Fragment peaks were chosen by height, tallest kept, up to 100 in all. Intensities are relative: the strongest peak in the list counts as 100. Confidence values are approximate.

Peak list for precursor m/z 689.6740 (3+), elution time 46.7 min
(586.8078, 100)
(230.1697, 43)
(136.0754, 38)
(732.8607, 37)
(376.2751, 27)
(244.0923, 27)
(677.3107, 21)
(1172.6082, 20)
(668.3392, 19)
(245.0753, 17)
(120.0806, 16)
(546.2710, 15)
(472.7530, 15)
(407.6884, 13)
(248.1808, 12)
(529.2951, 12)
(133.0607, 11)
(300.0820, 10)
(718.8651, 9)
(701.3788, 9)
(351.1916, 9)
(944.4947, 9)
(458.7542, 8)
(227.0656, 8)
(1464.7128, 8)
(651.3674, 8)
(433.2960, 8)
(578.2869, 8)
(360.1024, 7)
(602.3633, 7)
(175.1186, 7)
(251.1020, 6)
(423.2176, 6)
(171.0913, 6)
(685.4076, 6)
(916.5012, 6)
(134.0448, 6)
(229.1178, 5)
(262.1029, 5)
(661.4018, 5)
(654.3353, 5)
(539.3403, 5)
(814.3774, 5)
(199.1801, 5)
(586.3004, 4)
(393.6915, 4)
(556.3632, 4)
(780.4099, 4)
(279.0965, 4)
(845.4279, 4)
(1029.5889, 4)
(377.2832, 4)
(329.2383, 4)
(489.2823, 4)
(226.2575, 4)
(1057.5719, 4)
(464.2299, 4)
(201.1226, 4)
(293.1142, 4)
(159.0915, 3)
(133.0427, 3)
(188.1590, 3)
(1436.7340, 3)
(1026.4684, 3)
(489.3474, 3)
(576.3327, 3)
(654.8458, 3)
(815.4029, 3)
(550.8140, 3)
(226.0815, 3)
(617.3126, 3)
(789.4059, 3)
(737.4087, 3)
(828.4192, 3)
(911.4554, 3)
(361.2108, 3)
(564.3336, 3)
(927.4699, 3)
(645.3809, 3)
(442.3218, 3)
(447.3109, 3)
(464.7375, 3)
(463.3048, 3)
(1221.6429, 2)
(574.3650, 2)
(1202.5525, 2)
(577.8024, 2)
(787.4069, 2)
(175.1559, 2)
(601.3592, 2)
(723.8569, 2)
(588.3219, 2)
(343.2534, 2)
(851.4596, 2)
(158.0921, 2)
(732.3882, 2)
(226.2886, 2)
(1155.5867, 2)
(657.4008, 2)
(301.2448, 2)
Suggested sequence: [TMT6plex]-RAEDGSVIDYELIDQD
Posterior probability: 99%
Modified residues: a TMT 6/10/11-plex tag on the N-terminus
Theoretical neutral mass: 2066.0007 Da
Matched intensity: 55%
Bonds covered: 10 of 15
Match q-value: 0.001
Observed mass: 2066.000 Da
Termini: one end was not made by the enzyme
Annotated peaks:
  586.8078 b9++
  230.1697 intact tag
  136.0754 Imm-Y
  732.8607 b11++
  244.0923 y2-H2O+
  1172.6082 b9+
  668.3392 b10++
  245.0753 y2-NH3+
  472.7530 b7++
  529.2951 b8++
  701.3788 b4+
  351.1916 b4++
  944.4947 b7+
  1464.7128 b11+
  360.1024 y3-NH3+
  251.1020 int. DY-CO
  423.2176 b6++
  916.5012 a7+
  134.0448 y1+
  229.1178 int. ID
  262.1029 y2+
  279.0965 int. DY
  845.4279 b6+
  1029.5889 a8+
  1057.5719 b8+
  201.1226 int. ID-CO
  293.1142 int. YE
  789.4059 b12++
  927.4699 b7-NH3+
  577.8024 b9-H2O++
  723.8569 b11-H2O++
  1155.5867 b9-NH3+

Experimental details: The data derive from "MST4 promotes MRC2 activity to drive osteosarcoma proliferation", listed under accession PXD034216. Species of origin: Homo sapiens. Recorded for this sample: strain: SaOS-2; material: osteosarcoma cells; tmt mix: MST4 overexpression and empty vector control, three replicates each. Enzymatic digestion was performed using trypsin. Recorded with HCD fragmentation (instrument: Orbitrap Fusion).